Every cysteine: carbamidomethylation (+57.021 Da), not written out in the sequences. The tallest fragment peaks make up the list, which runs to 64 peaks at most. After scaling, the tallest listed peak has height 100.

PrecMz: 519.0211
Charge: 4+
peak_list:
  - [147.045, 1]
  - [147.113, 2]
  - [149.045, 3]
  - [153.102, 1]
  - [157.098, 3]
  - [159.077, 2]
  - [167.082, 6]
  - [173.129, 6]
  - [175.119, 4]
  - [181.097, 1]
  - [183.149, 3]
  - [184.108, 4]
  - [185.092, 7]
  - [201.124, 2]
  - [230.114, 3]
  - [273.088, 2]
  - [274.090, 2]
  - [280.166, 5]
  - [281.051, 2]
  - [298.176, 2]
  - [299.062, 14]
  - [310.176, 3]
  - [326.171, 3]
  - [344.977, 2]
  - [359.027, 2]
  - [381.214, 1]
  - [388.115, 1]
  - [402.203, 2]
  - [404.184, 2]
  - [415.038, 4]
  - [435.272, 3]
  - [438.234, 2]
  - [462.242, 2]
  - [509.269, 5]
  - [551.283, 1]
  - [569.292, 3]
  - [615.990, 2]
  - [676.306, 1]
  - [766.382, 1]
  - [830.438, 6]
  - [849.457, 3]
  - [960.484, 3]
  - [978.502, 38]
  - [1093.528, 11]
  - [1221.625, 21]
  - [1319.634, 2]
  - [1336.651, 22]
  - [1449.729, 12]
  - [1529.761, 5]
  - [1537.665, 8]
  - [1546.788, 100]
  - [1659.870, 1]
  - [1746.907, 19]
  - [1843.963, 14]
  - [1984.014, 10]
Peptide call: AGTPSLPLDKDEREEFLR 0.99
Modifications: none
Formula: C90H145N25O31
Explained intensity: 81%
Bonds covered: 12 of 17
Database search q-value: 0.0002
Protein match: Kinesin-like protein (SMACR_04781, A0A8S9A8R2)
Protein positions: 422-439
Organism: Sordaria macrospora
Assignments: 157.098: internal-PS-CO, 159.077: internal-GT, 167.082: internal-PS-H2O, 173.129: internal-SL-CO, 175.119: y1, 185.092: internal-PS, 201.124: internal-SL, 230.114: b3, 280.166: internal-PSL-H2O, 298.176: internal-PSL, 326.171: internal-PLD, 435.272: y3, 509.269: b6-H2O, 569.292: internal-PLDKD, 830.438: y13²⁺, 849.457: y6, 960.484: y7-H2O, 978.502: y7, 1093.528: y8, 1221.625: y9, 1319.634: y10-NH3, 1336.651: y10, 1449.729: y11, 1529.761: y12-NH3, 1546.788: y12, 1659.870: y13, 1746.907: y14, 1843.963: y15, 1984.014: y17-H2O

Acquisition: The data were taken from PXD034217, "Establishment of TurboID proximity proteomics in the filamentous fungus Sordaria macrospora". The sample was taken from Sordaria macrospora. Experimental condition: material: mycelium; medium: Sordaria Westergaard's medium with 50 nM biotin and 40 mg/L arginine; time: 4 days growth; treatment: biotin boost 10 µM, 30 min; extract: biotin affinity purification (Strep-Tactin). Digested with trypsin. The data come from Q Exactive HF. Where isotope peaks gave a fragment's charge, it was converted to its singly charged m/z.